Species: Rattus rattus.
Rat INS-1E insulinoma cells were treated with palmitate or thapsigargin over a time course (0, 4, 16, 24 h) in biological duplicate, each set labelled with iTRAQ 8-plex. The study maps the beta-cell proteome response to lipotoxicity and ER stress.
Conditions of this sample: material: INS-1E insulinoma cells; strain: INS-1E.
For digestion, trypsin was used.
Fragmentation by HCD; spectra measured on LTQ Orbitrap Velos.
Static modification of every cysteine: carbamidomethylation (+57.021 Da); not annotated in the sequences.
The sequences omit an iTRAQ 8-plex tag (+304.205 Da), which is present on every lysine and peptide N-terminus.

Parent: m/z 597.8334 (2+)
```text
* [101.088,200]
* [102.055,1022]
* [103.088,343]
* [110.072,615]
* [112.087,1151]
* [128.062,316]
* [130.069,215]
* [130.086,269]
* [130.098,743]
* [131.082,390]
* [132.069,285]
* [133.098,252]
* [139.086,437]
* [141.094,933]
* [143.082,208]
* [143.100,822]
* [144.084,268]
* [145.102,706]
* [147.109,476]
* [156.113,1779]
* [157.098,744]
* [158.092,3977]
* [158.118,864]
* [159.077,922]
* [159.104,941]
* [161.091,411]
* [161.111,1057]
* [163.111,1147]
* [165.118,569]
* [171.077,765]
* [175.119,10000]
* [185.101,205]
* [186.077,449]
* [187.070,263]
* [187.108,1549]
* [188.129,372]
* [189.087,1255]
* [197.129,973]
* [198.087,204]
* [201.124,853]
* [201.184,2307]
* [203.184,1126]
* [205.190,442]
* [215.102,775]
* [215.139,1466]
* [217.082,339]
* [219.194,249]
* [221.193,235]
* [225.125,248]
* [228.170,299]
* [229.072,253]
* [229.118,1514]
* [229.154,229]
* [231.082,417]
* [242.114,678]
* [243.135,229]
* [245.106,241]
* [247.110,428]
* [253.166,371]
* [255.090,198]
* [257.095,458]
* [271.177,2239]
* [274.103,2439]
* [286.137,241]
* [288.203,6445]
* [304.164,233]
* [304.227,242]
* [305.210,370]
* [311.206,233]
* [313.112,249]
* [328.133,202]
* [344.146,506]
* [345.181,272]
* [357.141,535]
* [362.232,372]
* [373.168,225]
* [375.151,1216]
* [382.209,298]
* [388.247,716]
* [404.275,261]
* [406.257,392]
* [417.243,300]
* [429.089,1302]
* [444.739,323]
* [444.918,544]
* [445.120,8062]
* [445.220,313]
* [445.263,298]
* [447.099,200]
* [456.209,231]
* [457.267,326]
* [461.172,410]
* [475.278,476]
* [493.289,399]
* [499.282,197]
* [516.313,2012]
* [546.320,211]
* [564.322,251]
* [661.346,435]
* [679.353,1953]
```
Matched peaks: y1 175.119; y2 288.203; y3 417.243; y4 516.313; b1 406.257; b2 493.289; b3 564.322; b4 679.353; y1-NH3 158.092; y2-NH3 271.177; y4-NH3 499.282; b2-H2O 475.278; b3-H2O 546.320; b4-H2O 661.346; internal-SAD 274.103; internal-ADV 286.137; internal-DVE 344.146; internal-SADV 373.168; Imm-E 102.055; Imm-R-NH3 112.087; cleaved tag 305.210
Call: TSADVEIR
Confidence in the match: secure
Modified residues: only the fixed ones; Molecular formula: C43[13C]7H87N14[15N]O18; Calculated mass: 1193.6559 Da; Precursor error: -3.0 ppm; Share of listed intensity explained: 40%; Backbone bonds with an ion: 7 of 7